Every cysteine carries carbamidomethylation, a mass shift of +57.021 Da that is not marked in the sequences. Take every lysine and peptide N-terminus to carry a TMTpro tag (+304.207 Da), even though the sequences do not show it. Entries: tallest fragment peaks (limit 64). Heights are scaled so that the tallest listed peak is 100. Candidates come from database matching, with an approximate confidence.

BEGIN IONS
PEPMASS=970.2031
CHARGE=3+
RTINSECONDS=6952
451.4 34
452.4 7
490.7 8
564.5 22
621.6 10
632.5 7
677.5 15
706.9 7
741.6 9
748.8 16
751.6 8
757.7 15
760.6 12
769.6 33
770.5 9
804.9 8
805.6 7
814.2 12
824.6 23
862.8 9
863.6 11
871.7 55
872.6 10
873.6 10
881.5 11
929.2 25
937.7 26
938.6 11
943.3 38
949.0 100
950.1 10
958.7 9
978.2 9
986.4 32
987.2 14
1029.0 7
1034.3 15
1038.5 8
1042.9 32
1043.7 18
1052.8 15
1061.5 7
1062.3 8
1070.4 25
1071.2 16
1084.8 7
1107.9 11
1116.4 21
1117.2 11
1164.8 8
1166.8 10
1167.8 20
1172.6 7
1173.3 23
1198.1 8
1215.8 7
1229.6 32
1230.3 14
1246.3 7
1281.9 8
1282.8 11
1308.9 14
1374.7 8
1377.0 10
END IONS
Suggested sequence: IITHPNFNGNTLDN[+0.9840]DIM[+15.9949]LIK
How sure: low
Other candidates: IITHPNFN[+0.9840]GNTLDNDIM[+15.9949]LIK (very low)
The fragments leave the site open.
Source protein: Trypsin (P00761)
Position in protein: 78-97
Marked peaks for the first candidate: 451.4 y1; 452.4 y1 M+1; 564.5 y2; 621.6 b8^2+; 632.5 b3; 677.5 y3; 706.9 b10^2+; 751.6 b4-H2O; 757.7 b11^2+; 769.6 b4; 770.5 b4 M+1; 814.2 b12^2+; 824.6 y4; 862.8 b13-H2O^2+; 871.7 b13^2+; 929.2 b14^2+; 937.7 y5; 938.6 y5 M+1; 986.4 b15^2+; 1034.3 b16-H2O^2+; 1042.9 b16^2+; 1052.8 y6; 1167.8 y7; 1173.3 b18^2+; 1229.6 b19^2+; 1246.3 y19^2+; 1281.9 b9-NH3; 1282.8 y8

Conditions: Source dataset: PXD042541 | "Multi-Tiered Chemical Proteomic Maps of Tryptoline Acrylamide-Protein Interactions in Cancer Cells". The sample analysed here came from Homo sapiens. The sample: strain: Ramos; material: cells. Peptides were produced with trypsin as the protease. Fragmentation: CID. Low-resolution MS/MS; allow 0.5 m/z on fragment masses.